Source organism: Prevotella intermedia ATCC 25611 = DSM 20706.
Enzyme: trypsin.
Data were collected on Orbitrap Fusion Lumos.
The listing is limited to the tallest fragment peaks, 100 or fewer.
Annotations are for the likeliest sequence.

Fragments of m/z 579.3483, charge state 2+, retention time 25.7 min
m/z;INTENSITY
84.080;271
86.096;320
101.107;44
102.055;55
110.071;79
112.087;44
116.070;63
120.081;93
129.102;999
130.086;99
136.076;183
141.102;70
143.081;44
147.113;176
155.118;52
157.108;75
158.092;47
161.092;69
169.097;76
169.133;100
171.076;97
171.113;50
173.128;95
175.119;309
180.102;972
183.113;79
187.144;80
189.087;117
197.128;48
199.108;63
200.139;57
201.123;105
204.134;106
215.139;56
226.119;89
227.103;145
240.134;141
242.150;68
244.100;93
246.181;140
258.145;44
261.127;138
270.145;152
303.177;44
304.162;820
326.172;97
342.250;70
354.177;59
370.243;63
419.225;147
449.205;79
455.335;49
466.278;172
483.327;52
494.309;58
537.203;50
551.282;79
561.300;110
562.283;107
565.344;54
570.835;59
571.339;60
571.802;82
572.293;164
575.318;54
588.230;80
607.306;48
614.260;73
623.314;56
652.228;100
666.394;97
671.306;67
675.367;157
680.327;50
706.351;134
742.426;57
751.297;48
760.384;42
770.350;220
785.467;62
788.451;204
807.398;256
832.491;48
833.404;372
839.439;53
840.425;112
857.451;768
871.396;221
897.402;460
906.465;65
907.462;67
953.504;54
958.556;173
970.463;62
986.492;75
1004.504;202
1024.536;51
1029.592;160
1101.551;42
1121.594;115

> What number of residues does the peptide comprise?
11 residues.

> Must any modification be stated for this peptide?
Yes, modified as follows: methylation on E7.

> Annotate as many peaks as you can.
147.11	y1
204.13	y2
419.23	y4
562.28	y5
675.37	y6
788.45	y7
958.56	y9
1029.59	y10
200.14	b2
370.24	b4
483.33	b5
129.10	y1-H2O
130.09	y1-NH3
183.11	b2-NH3
240.13	b3-NH3
101.11	a1
342.25	a4
455.34	a5
570.84	parent-NH3++
84.08	imm(K-NH3)
86.10	imm(L/I)
571.34	parent-NH3++ 13C

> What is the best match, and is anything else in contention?
- KAGIILE[+14.0157]SQGK: high

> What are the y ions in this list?
y1, y2, y4, y5, y6, y7, y9 and y10.

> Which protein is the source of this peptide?
Ancillary SecYEG translocon subunit/Cell division coordinator CpoB TPR domain-containing protein (CTI18_12565, A0A2A6EKK3), residues 181 to 191 (other genes whose proteins hold it: 8).